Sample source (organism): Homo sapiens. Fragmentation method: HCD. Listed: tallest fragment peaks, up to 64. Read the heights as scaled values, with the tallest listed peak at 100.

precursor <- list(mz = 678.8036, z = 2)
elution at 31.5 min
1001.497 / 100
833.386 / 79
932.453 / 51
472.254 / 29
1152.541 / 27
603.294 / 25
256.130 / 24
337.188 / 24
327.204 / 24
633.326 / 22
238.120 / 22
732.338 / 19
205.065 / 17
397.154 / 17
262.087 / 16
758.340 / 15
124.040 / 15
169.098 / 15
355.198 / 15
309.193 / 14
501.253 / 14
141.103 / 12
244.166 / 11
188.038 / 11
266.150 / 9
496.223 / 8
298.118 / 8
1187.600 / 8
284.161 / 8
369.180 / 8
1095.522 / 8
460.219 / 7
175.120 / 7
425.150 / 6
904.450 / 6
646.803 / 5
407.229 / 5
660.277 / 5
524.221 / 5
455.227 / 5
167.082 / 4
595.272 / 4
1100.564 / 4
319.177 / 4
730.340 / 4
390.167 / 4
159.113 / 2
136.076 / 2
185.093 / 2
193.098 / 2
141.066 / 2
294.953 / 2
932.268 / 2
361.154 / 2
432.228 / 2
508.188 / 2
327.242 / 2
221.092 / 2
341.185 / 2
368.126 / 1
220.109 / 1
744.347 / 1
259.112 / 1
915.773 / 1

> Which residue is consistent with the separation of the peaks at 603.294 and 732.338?
gap=129.044; residue=glutamate (E); residue mass=129.043

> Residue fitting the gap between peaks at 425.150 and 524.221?
Taking the difference yields 99.071, in agreement with valine (V), residue mass 99.068.

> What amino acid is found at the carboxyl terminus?
Arginine, written R.

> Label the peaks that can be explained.
175.120: y(1) +R, 472.254: y(4) +PAE, 603.294: y(5) +M, 732.338: y(6) +E, 833.386: y(7) +T, 932.453: y(8) +V, 1095.522: y(9) +Y, 1152.541: y(10) +G, 205.065: b(2) +GM[Oxidation], 262.087: b(3) +G, 425.150: b(4) +Y, 524.221: b(5) +V, 455.227: y(4)-17, 141.066: b(2)-64, 361.154: b(4)-64, 460.219: b(5)-64, 397.154: a(4), 496.223: a(5), 646.803: p-64^2, 368.126: int M[Oxidation]GY, 136.076: imm Y

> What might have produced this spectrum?
GM[Oxidation]GYVTEMPAER [almost certain]

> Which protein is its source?
Short-chain specific acyl-CoA dehydrogenase, mitochondrial (ACADS, P16219), residues 369 to 380.

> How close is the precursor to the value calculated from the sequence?
The calculated m/z comes out at 678.7998, for an error of +5.7 ppm.